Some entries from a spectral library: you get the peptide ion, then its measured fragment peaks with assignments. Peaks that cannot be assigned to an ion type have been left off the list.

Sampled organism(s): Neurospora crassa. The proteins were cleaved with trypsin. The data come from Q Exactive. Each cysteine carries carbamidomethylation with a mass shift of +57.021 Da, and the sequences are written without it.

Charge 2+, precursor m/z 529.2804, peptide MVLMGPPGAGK
104.053 18 M immonium
127.087 8 GP-CO internal
129.103 14 y(1)-H2O
130.087 3 y(1)-NH3
147.113 8 y(1)
155.082 10 GP internal
203.122 100 a(2)
204.134 11 y(2)
213.161 2 VL internal
217.137 11 LM-CO internal
226.119 2 PGA internal
231.117 55 b(2)
245.133 2 LM internal
263.653 2 y(6)^2
275.171 10 y(3)
283.139 2 PGAG internal
326.190 2 b(3)-H2O
332.195 3 y(4)
344.200 12 b(3)
380.194 15 PPGAG internal
429.247 29 y(5)
526.299 41 y(6)
583.321 52 y(7)
714.360 21 y(8)
827.442 18 y(9)
P(correct): 99%

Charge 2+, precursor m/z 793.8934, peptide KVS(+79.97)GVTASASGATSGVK
129.103 100 y(1)-H2O
130.087 18 y(1)-NH3
147.113 31 y(1)
211.144 5 b(2)-NH3
228.170 21 b(2)
297.192 13 b(3)-H3PO4
390.236 5 y(4)
397.177 5 b(8)-NH3^2
453.281 16 b(5)-H3PO4
706.375 6 y(8)
744.905 60 precursor-H3PO4^2
777.404 12 y(9)
864.442 17 y(10)
1036.529 24 y(12)
1192.609 6 y(14)
1261.644 16 y(15)-H3PO4
P(correct): 98%

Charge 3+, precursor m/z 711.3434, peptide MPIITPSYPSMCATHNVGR
104.053 34 M immonium
110.072 56 H immonium
136.076 100 Y immonium
175.119 54 y(1)
201.106 22 a(2)
229.100 21 b(2)
268.129 18 TPS-H2O internal
286.140 14 TPS internal
324.227 19 PII internal
342.185 78 b(3)
445.251 15 y(4)
615.279 50 y(11)^2
683.353 14 y(6)
696.812 14 y(12)^2
754.394 26 y(7)
788.850 13 y(14)^2
914.432 28 y(8)
1045.459 8 y(9)
1132.496 17 y(10)
1229.550 78 y(11)
P(correct): 99%

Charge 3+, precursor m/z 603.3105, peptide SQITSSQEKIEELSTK
101.072 6 Q immonium
102.055 7 E immonium
129.103 100 y(1)-H2O
130.087 28 y(1)-NH3
147.113 36 y(1)
198.088 7 b(2)-H2O
199.071 16 b(2)-NH3
216.098 82 b(2)
248.159 12 y(2)
335.193 16 y(3)
448.279 8 y(4)
559.304 5 y(5)-H2O
577.311 75 y(5)
594.315 5 y(10)-NH3^2
646.340 13 y(11)^2
689.853 16 y(12)^2
706.357 6 y(6)
740.376 18 y(13)^2
947.538 8 y(8)
P(correct): 90%

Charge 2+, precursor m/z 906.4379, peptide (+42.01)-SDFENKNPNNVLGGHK
110.072 33 H immonium
120.081 100 F immonium
129.103 34 y(1)-H2O
130.086 4 y(1)-NH3
147.113 6 y(1)
167.093 3 GH-CO internal
195.089 4 GH internal
212.104 5 NP internal
227.066 19 b(2)-H2O
235.107 12 DF-CO internal
243.145 17 NK internal
249.124 3 FE-CO internal
252.109 11 GGH internal
263.102 6 DF internal
266.161 14 y(2)-H2O
277.118 13 FE internal
284.172 13 y(2)
341.192 5 y(3)
364.151 20 a(3)
365.193 4 LGGH internal
380.204 4 y(4)-H2O
392.145 35 b(3)
398.216 34 y(4)
425.217 3 PNNV internal
511.301 31 y(5)
521.185 11 b(4)
610.366 10 y(6)
724.409 12 y(7)
859.355 5 b(7)-H2O
860.336 16 b(7)-NH3
877.361 10 b(7)
918.485 9 y(9)-NH3
935.509 83 y(9)
1032.508 5 y(10)-NH3
1049.555 20 y(10)
1177.630 5 y(11)
P(correct): 99%

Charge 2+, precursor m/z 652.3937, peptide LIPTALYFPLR
120.081 49 F immonium
136.076 22 Y immonium
145.097 6 TA-CO internal
158.093 6 y(1)-NH3
171.113 67 PT-CO internal
173.092 6 TA internal
175.119 42 y(1)
181.097 49 PT-H2O internal
183.150 18 IP-CO internal
199.108 44 PT internal
199.181 71 a(2)
211.144 19 IP internal
227.176 13 b(2)
249.160 8 LY-CO internal
252.135 56 PTA-H2O internal
270.145 55 PTA internal
277.155 6 LY internal
348.194 7 y(5)^2
368.230 43 y(3)-NH3
383.230 20 IPTA internal
385.256 32 y(3)
515.303 12 y(4)-NH3
532.325 55 y(4)
693.362 6 PTALYF internal
695.388 98 y(5)
808.472 62 y(6)
879.509 100 y(7)
962.540 6 y(8)-H2O
980.556 79 y(8)
1077.609 69 y(9)
P(correct): 99%